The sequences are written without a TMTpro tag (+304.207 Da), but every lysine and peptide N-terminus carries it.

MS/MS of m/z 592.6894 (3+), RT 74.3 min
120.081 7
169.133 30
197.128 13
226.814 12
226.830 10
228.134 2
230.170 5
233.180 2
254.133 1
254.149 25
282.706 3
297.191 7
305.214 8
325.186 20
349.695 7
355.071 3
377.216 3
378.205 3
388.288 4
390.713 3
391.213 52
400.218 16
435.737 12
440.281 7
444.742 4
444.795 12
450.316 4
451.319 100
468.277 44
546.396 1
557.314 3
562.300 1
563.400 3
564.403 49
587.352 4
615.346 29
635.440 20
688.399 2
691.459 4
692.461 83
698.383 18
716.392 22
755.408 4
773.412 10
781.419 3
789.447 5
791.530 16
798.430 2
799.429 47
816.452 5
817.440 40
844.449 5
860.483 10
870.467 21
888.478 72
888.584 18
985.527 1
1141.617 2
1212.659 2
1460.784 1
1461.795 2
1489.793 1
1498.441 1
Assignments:
451.32 → y1
564.40 → y2
282.71 → y2^2
635.44 → y3
692.46 → y4
791.53 → y5
888.58 → y6
444.80 → y6^2
468.28 → b1
615.35 → b2
716.39 → b3
817.44 → b4
888.48 → b5
985.53 → b6
1141.62 → b8
1212.66 → b9
546.40 → y2-H2O
698.38 → b3-H2O
799.43 → b4-H2O
870.47 → b5-H2O
440.28 → a1
587.35 → a2
688.40 → a3
789.45 → a4
860.48 → a5
169.13 → internal-PV-CO
197.13 → internal-PV
228.13 → internal-VGA
254.15 → internal-PVG
325.19 → internal-APVG
120.08 → immonium F
305.21 → tag ion
First choice: YFTTAPVGAIK - 99%
Modifications: only the fixed ones; Theoretical neutral mass: 1775.0479 Da; Matched intensity: 79%; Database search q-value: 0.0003; From protein: Probable acetyl-CoA acetyltransferase (Bd2095, Q6MLB9); Species: Bdellovibrio bacteriovorus; Residues the ladder does not order: none

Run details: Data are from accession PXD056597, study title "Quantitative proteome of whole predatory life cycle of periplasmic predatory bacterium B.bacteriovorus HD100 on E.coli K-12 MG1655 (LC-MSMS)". The analysed material came from Bdellovibrio bacteriovorus HD100. Proteins were subjected to digestion with trypsin. MS/MS acquired on Orbitrap Fusion Lumos.